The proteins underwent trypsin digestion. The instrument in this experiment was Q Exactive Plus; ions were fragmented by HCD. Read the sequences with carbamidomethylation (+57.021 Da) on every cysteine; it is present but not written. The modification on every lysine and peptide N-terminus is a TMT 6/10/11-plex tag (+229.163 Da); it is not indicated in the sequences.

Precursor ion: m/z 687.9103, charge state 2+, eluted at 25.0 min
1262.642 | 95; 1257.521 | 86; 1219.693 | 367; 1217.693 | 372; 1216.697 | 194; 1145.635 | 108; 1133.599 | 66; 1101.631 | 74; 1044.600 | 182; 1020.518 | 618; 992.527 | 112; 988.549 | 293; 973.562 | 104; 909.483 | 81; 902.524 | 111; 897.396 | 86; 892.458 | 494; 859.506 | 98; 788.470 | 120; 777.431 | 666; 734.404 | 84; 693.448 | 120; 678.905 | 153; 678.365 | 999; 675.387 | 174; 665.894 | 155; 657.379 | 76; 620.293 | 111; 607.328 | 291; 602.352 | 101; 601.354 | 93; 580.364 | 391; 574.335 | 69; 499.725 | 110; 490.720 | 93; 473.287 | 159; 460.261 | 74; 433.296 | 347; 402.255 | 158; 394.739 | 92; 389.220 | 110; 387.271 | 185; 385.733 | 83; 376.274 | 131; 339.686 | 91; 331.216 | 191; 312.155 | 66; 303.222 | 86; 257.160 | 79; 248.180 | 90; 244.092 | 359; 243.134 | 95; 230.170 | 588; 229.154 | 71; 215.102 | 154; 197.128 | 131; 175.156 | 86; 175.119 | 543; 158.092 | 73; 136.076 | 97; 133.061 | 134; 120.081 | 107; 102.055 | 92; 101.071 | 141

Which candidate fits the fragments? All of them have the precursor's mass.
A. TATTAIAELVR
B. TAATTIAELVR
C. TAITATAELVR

B, which is TAATTIAELVR. b and y ions matched: 11 for A, 14 for B and 10 for C.

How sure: very high
Peaks accounted for: imm. E (102.055); y1-NH3 (158.092); y1 (175.119); whole tag (230.170); y2-NH3 (257.160); a1 (303.222); b1 (331.216); y3 (387.271); b2 (402.255); b3 (473.287); b4 (574.335); b5-H2O (657.379); b5 (675.387); precursor-H2O²⁺ (678.905); b6 (788.470); b7 (859.506); y8 (902.524); y9 (973.562); b8 (988.549); y10 (1044.600); b9 (1101.631)
Probably co-isolated: M(+15.99)AGDYNTGSDLLFGK, 3+, precursor 688.35. Ions: y1 (376.274); y2 (433.296); y3 (580.364); b4 (620.293); y4 (693.448); b6 (897.396); b10 (1257.521)